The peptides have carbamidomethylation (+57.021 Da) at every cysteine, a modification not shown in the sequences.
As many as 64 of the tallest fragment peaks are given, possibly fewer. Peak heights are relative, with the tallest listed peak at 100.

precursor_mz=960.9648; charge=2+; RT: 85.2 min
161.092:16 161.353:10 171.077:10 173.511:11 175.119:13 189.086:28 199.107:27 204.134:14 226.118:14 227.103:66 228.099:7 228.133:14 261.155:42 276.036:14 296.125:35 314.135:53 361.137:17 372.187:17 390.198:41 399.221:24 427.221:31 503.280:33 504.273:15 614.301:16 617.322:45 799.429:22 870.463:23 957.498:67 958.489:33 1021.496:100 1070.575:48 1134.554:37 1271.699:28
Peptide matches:
1) STGDPESLISAM[+15.9949]VNLEGGK, probability 90%
Modifications: oxidation on M12
Error: +0.2 ppm
Bond coverage: 8 of 18
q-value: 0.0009
Observed mass: 1919.915 Da
Residues the ladder does not order: S1-T2, G3-D4, P5-I9, S10-V13, G18-K19
Peak assignments: a2 at 161.092, b2-H2O at 171.077, b2 at 189.086, y2 at 204.134, b3-H2O at 228.099, y3 at 261.155, int(PES-H2O) at 296.125, int(PES) at 314.135, b4 at 361.137, y4-H2O at 372.187, y4 at 390.198, int(PESL) at 427.221, y5 at 503.280, y6 at 617.322, y8-CH4SO at 799.429, y9-CH4SO at 870.463, y10-CH4SO at 957.498, y10 at 1021.496, y11-CH4SO at 1070.575

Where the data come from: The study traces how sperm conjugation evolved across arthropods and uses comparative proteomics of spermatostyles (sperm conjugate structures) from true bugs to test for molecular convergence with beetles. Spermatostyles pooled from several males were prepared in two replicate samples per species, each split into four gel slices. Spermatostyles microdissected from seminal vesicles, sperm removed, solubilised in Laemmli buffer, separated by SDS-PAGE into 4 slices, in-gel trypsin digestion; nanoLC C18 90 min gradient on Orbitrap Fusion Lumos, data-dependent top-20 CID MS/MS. The sample: organism: Cuerna striata; material: spermatostyles (pooled from several males); extract: SDS-PAGE gel slice, in-gel tryptic digest; fraction: gel slice 3. The sample was digested using trypsin. Acquisition was done on Orbitrap Fusion Lumos.